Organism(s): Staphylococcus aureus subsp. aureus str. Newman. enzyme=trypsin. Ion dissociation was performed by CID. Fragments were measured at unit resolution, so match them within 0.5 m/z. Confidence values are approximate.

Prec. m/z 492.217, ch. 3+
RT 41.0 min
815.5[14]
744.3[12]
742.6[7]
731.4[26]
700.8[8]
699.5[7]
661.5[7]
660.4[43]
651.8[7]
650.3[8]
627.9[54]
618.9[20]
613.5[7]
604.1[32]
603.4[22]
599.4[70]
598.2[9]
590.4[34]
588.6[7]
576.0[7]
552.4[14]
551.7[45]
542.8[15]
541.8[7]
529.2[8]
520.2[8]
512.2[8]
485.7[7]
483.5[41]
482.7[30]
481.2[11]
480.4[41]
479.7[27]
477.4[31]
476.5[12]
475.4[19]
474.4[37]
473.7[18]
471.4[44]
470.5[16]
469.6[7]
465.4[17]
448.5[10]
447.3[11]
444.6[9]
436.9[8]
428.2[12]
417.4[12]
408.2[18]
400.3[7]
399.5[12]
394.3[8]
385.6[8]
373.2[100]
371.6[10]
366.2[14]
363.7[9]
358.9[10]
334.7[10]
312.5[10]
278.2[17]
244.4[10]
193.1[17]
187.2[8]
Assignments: 187.2 is y3²⁺, 193.1 is a1, 278.2 is b2, 363.7 is b6-H2O²⁺, 366.2 is y7²⁺, 373.2 is y3, 408.2 is b7²⁺, 436.9 is b8²⁺, 482.7 is y9²⁺, 512.2 is b4, 541.8 is y10-H2O²⁺, 551.7 is b10²⁺, 599.4 is y11²⁺, 603.4 is y5, 627.9 is y12²⁺, 660.4 is y6, 661.5 is y6 M+1, 731.4 is y7, 744.3 is b6, 815.5 is b7
Peptide call: (cam)-YGPHTMAGDDPTR
How sure: 80%
Close rivals: -
Neutral mass: 1473.629 Da